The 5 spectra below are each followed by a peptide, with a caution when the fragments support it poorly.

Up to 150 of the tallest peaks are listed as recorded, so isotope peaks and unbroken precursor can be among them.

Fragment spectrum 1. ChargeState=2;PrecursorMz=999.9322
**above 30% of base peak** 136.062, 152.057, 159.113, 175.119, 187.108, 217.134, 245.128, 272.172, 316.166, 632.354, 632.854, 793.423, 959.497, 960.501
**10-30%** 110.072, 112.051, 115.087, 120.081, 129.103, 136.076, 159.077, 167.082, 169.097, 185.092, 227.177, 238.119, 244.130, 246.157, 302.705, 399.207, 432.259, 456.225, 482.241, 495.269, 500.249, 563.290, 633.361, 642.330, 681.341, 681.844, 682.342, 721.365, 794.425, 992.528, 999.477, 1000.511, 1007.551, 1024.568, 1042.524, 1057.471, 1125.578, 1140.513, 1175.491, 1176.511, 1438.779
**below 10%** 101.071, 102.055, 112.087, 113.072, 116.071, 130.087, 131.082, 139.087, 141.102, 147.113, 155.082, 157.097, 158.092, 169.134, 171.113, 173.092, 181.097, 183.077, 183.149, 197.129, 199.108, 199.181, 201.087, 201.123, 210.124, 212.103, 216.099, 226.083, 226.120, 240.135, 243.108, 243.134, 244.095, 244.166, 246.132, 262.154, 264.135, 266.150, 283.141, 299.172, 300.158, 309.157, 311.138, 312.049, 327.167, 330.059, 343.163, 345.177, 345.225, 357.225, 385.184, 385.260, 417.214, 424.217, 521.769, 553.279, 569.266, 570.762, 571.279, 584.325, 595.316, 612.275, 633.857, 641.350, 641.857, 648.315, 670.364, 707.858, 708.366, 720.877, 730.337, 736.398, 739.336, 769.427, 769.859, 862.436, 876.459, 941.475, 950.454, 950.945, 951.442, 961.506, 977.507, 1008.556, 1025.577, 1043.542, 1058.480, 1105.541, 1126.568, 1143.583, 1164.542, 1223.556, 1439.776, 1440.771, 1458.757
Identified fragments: [(175.12, "y1"), (246.16, "y2"), (345.23, "y3"), (432.26, "y4"), (595.32, "y5"), (793.42, "y7"), (1057.47, "y9"), (187.11, "b2"), (244.13, "b3"), (345.18, "b4"), (158.09, "y1-NH3"), (862.44, "y8-H3PO4"), (959.50, "y9-H3PO4"), (1140.51, "y10-H3PO4"), (570.76, "y10-H3PO4 2+"), (730.34, "y13-H3PO4 2+"), (169.10, "b2-H2O"), (226.12, "b3-H2O"), (327.17, "b4-H2O"), (424.22, "b5-H2O"), (642.33, "b7-H2O"), (941.48, "b10-H3PO4"), (159.11, "a2"), (950.95, "parent-H3PO4 2+"), (316.17, "int PFA"), (417.21, "int TPFA"), (112.09, "imm. R-NH3"), (120.08, "imm. F"), (136.08, "imm. Y"), (794.43, "y7 iso1"), (951.44, "parent-H3PO4 2+ iso1"), (960.50, "y9-H3PO4 iso1"), (961.51, "y9-H3PO4 iso2"), (1058.48, "y9 iso1")]
Sequence: SVGTPFATT[Phospho]PS[Phospho]PTYSVAR
Estimated probability: 0.90
Not ruled out: SVGTPFAT[Phospho]TPS[Phospho]PTYSVAR, probability 0.05
Same sequence; the site is what is uncertain.
Molecular formula: C82H129N21O33P2
Monoisotopic mass: 1997.8537 Da

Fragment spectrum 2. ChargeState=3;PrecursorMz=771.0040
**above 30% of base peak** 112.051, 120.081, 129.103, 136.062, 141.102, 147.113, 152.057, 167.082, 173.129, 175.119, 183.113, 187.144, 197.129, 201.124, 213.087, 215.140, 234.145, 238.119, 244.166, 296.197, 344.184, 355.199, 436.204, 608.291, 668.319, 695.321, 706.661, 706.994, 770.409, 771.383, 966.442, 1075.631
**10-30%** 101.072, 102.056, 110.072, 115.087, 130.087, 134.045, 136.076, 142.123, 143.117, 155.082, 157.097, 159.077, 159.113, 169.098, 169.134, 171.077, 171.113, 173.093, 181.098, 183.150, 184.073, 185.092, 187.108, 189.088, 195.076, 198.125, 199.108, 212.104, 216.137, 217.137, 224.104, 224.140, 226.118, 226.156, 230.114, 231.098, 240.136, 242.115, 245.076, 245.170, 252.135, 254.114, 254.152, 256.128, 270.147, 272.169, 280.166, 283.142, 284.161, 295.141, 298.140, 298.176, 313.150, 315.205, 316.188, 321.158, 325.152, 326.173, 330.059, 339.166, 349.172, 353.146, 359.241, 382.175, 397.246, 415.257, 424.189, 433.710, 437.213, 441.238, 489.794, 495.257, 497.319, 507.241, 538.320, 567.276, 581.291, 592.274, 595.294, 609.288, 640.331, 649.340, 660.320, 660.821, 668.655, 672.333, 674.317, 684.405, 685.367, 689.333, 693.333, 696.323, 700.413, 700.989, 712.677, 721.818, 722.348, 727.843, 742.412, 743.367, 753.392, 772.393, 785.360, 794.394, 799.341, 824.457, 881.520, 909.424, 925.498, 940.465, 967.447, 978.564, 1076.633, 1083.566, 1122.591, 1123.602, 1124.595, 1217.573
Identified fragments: [(147.11, "y1"), (234.15, "y2"), (349.17, "y3"), (436.20, "y4"), (507.24, "y5"), (608.29, "y6"), (695.32, "y7"), (794.39, "y8"), (909.42, "y9"), (966.44, "y10"), (215.14, "b2"), (415.26, "b4"), (129.10, "y1-H2O"), (130.09, "y1-NH3"), (216.14, "y2-H2O"), (197.13, "b2-H2O"), (296.20, "b3-H2O"), (397.25, "b4-H2O"), (187.14, "a2"), (252.14, "int PAT-H2O"), (270.15, "int PAT"), (696.32, "y7 iso1"), (967.45, "y10 iso1")]
Sequence: LTVTLDS[Phospho]PATS[Phospho]VGDVSTASDSK
Estimated probability: 0.45
Not ruled out: LTVTLDS[Phospho]PAT[Phospho]SVGDVSTASDSK, probability 0.40; LTVTLDSPAT[Phospho]S[Phospho]VGDVSTASDSK, probability 0.10
Same sequence; the site is what is uncertain.

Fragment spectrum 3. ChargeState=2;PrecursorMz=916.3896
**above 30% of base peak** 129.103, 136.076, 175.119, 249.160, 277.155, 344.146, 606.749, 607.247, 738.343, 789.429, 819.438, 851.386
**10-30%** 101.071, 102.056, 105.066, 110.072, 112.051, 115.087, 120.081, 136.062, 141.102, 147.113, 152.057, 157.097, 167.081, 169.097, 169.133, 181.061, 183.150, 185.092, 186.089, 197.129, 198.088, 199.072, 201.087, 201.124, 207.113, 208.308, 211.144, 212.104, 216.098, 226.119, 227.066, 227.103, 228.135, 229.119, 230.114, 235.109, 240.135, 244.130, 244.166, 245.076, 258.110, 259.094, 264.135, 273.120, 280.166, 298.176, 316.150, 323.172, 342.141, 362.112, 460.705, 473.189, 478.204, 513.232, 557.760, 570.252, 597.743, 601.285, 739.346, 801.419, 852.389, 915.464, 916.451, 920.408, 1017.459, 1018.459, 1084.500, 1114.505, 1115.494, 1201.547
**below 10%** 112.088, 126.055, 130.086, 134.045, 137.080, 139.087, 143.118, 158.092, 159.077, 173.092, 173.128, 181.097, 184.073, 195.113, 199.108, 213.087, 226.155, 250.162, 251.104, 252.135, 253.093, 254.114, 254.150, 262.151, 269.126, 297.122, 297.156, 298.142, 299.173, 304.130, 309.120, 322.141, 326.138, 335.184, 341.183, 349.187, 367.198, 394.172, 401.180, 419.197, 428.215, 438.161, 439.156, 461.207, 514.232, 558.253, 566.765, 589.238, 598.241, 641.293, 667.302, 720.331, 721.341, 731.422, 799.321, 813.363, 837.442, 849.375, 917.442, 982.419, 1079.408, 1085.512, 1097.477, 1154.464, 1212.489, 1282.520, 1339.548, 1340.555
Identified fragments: -
Sequence: no reliable match

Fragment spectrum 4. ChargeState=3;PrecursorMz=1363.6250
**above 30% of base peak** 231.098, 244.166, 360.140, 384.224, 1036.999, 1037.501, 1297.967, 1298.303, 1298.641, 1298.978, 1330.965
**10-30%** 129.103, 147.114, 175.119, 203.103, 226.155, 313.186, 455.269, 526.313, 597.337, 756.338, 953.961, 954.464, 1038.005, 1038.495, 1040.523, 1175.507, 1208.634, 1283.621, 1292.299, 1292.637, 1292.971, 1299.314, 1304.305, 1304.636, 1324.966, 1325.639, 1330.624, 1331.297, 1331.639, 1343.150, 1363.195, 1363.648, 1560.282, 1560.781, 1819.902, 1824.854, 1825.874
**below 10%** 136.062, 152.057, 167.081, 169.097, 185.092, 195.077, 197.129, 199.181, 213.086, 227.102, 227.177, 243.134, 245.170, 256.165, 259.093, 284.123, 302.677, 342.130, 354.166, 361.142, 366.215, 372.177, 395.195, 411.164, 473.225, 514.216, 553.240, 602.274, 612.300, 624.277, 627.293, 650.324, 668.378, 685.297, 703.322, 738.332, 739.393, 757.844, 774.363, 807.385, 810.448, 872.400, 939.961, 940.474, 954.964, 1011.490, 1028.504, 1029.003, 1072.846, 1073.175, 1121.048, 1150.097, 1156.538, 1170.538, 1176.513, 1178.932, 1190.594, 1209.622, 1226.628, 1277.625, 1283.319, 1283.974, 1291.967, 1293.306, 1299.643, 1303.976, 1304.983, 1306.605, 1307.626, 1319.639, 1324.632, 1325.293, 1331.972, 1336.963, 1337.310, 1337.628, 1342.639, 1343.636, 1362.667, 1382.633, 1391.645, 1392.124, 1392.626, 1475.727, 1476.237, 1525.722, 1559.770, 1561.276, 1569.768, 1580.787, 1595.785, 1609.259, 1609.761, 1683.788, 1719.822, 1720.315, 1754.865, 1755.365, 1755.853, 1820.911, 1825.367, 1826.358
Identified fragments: -
Sequence: not identified

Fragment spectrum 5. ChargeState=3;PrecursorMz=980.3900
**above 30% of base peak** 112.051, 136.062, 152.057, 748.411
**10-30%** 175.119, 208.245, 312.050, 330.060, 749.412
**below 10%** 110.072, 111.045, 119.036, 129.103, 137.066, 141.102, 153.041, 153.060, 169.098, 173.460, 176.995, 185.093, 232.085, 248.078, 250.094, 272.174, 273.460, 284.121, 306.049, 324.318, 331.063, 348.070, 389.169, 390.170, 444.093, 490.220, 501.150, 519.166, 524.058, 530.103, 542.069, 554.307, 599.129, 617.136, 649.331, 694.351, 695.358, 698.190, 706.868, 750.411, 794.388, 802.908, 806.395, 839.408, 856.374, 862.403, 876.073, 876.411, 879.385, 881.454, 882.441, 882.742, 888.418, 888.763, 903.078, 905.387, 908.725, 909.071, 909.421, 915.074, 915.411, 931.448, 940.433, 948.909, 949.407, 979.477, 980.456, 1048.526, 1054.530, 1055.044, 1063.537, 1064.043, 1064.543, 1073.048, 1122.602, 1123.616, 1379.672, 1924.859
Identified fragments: -
Sequence: unidentified

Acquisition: The biological material was derived from Neurospora crassa. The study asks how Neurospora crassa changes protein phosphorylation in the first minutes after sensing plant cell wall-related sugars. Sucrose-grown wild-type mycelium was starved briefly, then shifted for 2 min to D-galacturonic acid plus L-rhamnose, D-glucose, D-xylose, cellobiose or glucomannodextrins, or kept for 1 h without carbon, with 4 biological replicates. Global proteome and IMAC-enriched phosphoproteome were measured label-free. Peptides were generated by digestion with trypsin. Instrument | Q Exactive.